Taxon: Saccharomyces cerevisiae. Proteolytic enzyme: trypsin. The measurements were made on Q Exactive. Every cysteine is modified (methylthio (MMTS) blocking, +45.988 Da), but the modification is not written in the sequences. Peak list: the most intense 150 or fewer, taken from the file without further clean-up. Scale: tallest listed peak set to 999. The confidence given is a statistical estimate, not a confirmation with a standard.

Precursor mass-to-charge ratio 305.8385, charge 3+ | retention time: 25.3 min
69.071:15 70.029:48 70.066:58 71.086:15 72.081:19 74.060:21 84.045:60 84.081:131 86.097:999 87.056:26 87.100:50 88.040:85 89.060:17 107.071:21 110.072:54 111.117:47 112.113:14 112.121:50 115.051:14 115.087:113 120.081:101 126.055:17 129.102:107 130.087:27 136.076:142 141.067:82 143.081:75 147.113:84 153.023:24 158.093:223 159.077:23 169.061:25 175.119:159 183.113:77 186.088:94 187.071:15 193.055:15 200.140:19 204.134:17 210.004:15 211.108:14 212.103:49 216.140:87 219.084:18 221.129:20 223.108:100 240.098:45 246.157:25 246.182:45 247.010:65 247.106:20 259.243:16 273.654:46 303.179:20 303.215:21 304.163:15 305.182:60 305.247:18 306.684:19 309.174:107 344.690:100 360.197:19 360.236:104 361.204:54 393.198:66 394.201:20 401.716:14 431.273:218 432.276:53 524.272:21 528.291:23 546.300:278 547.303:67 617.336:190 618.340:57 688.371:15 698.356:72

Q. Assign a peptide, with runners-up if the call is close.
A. LNAADAGKR
How sure: firm, 99%

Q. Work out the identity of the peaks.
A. 175.119 is y1, 303.215 is y2, 360.236 is y3, 431.273 is y4, 216.140 is y4 2+, 546.300 is y5, 273.654 is y5 2+, 617.336 is y6, 309.174 is y6 2+, 688.371 is y7, 344.690 is y7 2+, 401.716 is y8 2+, 158.093 is y1-NH3, 528.291 is y5-H2O, 393.198 is y8-NH3 2+, 211.108 is b2-NH3, 200.140 is a2, 115.087 is int AA-CO, 143.081 is int AA, 159.077 is int AD-CO, 186.088 is int NA, 187.071 is int AD, 84.081 is imm K-NH3, 86.097 is imm L/I, 87.056 is imm N, 88.040 is imm D, 87.100 is imm L/I 13C, 432.276 is y4 13C, 547.303 is y5 13C, 618.340 is y6 13C

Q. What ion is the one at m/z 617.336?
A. Ion: y6. m/z: 617.336. Corresponds to the last 6 residues (ADAGKR), charge 1+.

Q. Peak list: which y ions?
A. y1, y2, y3, y4, y5, y6, y7 and y8.

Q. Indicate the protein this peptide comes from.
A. Sterol O-acyltransferase 2 (ARE2, P53629), residues 19 to 27.

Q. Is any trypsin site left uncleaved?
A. Yes; the enzyme missed 1, after K8.